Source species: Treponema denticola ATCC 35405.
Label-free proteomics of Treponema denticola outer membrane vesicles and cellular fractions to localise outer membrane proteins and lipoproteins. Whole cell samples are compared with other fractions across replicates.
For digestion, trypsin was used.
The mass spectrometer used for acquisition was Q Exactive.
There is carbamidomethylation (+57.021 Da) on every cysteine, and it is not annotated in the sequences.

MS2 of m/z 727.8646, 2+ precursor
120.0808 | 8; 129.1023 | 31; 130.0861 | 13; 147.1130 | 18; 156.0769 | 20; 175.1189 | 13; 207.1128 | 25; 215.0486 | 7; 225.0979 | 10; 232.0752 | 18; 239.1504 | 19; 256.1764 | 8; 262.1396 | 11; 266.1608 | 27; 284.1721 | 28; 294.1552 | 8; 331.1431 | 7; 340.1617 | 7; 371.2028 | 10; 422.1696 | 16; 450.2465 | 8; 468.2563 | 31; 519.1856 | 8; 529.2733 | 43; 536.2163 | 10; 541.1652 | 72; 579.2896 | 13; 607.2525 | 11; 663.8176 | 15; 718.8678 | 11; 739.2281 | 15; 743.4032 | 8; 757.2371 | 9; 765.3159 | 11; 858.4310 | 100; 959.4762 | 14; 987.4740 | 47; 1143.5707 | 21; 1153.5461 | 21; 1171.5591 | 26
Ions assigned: 858.4310 -> b8, 987.4740 -> b9, 529.2733 -> b5, 129.1023 -> y1-H2O, 468.2563 -> y4, 284.1721 -> y2, 266.1608 -> y2-H2O, 1171.5591 -> b11, 1143.5707 -> a11, 1153.5461 -> b11-H2O, 239.1504 -> b2-NH3, 147.1130 -> y1, 959.4762 -> a9, 579.2896 -> y5-H2O, 130.0861 -> y1-NH3, 371.2028 -> y3, 225.0979 -> int SH, 256.1764 -> b2, 743.4032 -> b7, 450.2465 -> y4-H2O
Proposed peptide: VRGTDTIDEPSHK
Assignment confidence: very high
Molecular formula: C60H99N19O23; Theoretical neutral mass: 1453.7161 Da; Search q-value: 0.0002; Source protein: Uncharacterized protein (TDE_2708, Q73J68); Position in protein: 427-439; Neutral mass: 1453.715 Da; Residues the ladder does not order: V1-R2, G3-D5, T6-I7